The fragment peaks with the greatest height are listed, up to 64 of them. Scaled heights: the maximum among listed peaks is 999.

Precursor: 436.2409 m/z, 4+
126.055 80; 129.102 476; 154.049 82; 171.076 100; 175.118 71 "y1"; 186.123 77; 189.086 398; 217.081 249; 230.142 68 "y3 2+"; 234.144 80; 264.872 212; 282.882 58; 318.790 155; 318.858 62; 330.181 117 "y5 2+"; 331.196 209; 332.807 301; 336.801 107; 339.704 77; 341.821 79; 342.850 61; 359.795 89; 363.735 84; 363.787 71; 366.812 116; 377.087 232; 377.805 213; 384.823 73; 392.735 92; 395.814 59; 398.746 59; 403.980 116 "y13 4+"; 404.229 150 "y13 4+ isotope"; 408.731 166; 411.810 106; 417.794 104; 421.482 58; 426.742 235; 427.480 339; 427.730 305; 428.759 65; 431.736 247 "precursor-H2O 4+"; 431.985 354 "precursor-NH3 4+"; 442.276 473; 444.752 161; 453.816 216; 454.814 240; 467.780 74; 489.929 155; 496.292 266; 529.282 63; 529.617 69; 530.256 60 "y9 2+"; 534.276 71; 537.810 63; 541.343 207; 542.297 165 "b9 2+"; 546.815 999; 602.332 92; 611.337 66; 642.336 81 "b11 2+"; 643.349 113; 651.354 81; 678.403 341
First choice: EKLRRAAEEAERQR (confidence 90%)
Mods: none
Molecular formula: C70H124N28O24
Precursor mass error: +0.1 ppm
Matched intensity: 14%
Cleavages seen: 5 of 13
Measured neutral mass: 1740.934 Da
Order not fixed by the main ion series: K2-R5, A6-E9, A10-E11, R12-Q13

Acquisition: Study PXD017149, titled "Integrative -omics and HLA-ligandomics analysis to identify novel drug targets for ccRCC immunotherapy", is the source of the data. The sample originates from Homo sapiens. The sample: material: tumor tissue; clinical group: clear cell renal cell carcinoma; extract: HLA class II peptides (Tü39 and L243 immunoprecipitation). The peptides were analyzed without enzymatic digestion. Peptides were fragmented with HCD and the spectra were recorded on LTQ Orbitrap.